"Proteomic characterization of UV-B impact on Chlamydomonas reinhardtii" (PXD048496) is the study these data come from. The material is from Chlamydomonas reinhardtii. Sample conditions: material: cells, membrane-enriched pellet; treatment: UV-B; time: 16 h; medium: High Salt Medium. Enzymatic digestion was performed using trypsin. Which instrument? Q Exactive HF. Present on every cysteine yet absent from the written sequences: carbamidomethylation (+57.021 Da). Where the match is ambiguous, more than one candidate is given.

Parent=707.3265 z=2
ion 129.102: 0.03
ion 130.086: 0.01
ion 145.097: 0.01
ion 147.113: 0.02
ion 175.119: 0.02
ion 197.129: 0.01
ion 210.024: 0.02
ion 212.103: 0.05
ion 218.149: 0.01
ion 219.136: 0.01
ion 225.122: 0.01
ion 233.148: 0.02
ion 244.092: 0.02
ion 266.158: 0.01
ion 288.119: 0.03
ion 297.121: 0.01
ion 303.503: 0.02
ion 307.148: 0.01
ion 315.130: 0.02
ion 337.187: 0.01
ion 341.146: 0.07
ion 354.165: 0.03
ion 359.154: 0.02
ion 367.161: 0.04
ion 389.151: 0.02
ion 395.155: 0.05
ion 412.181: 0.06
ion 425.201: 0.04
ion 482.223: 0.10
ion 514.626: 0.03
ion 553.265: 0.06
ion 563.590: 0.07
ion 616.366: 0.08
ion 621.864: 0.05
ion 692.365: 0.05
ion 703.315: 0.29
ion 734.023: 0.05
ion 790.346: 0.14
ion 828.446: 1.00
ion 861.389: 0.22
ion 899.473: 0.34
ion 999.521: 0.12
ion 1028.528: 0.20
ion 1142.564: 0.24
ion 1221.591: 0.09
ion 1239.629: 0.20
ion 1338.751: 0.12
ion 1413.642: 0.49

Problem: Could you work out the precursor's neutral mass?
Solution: The calculation (m/z − 1.00728) × 2 returns 1412.638 Da.

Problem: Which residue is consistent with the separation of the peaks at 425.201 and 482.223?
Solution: The gap comes to 57.022. The residue that fits is glycine (G), residue mass 57.021.

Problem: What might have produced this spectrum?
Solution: (pyro)-QLEAGAASPEACAR (high)

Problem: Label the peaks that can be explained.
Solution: 175.119 is y1; 197.129 is a2; 225.122 is b2; 354.165 is b3; 425.201 is b4; 482.223 is b5; 553.265 is b6; 703.315 is y6; 790.346 is y7; 861.389 is y8; 1413.642 is precursor
Apparently also in the isolation window: TAPNEAPDVGELAK, charge 2, m/z 706.35; its peaks: 147.113 is y1; 218.149 is y2; 616.366 is y6; 828.446 is y8; 1028.528 is y10; 1142.564 is y11